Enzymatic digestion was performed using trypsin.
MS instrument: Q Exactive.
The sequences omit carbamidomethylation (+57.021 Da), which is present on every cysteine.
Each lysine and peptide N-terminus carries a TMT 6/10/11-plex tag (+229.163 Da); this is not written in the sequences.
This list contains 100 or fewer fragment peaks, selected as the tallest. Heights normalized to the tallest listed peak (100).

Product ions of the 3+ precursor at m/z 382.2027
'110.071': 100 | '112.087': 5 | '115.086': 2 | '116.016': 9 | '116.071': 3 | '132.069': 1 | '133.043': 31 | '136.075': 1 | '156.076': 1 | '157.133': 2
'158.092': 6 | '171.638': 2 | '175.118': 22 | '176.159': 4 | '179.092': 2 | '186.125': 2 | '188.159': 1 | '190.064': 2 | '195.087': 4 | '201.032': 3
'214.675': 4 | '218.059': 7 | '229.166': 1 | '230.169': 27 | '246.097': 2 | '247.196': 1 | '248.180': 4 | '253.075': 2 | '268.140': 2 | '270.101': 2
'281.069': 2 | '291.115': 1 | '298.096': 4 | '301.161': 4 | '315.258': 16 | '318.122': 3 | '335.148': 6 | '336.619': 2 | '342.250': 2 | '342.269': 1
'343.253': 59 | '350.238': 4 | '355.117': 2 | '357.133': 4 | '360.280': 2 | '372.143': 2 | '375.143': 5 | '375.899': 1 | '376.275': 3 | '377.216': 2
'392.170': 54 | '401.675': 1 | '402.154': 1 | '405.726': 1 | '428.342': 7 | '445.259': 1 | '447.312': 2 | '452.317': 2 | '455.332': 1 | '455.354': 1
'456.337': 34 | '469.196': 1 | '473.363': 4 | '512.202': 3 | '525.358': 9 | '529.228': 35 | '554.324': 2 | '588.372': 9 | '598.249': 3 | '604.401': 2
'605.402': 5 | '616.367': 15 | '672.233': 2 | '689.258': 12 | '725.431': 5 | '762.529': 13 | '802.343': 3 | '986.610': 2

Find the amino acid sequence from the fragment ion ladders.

For precursor m/z 382.2027 and charge 3+: neutral mass 1143.586 Da.

The y ladder begins at 19.018 (water plus a proton) and is read from the C-terminus:
y1 175.118: +156.100 = R
y2 335.148: +160.030 = C(+57.02)
y3 392.170: +57.022 = G
y4 529.228: +137.058 = H
y5 689.258: +160.030 = C(+57.02)
y6 802.343: +113.085 = L/I
What remains between the final y ion and the whole peptide (MH+)? 342.25 = L/I with the terminal +229.16

b ladder from the N-terminus, baseline proton = 1.007:
b1 343.253: +342.246 = L/I with the terminal +229.16
b2 456.337: +113.084 = L/I
b3 616.367: +160.030 = C(+57.02)

LICHGCR, calculated mass 1143.584 Da, is the peptide that was matched. The steps do not tell L from I, so the letters chosen there are not shown by the ladders.

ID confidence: 0.99
Ion assignments:
immonium H: 110.071
immonium R-NH3: 112.087
immonium C(cam): 133.043
y1-NH3: 158.092
y1: 175.118
internal GC-CO: 190.064
internal HG: 195.087
internal GC: 218.059
whole tag: 230.169
internal CH-CO: 270.101
internal CH: 298.096
a1: 315.258
y2-NH3: 318.122
y2: 335.148
y5-NH3²⁺: 336.619
b1: 343.253
internal CHG: 355.117
y3-NH3: 375.143
b4²⁺: 377.216
y3: 392.170
y6²⁺: 401.675
b5²⁺: 405.726
a2: 428.342
b2: 456.337
y4-NH3: 512.202
y4: 529.228
a3: 588.372
b3: 616.367
y5-NH3: 672.233
y5: 689.258
y6: 802.343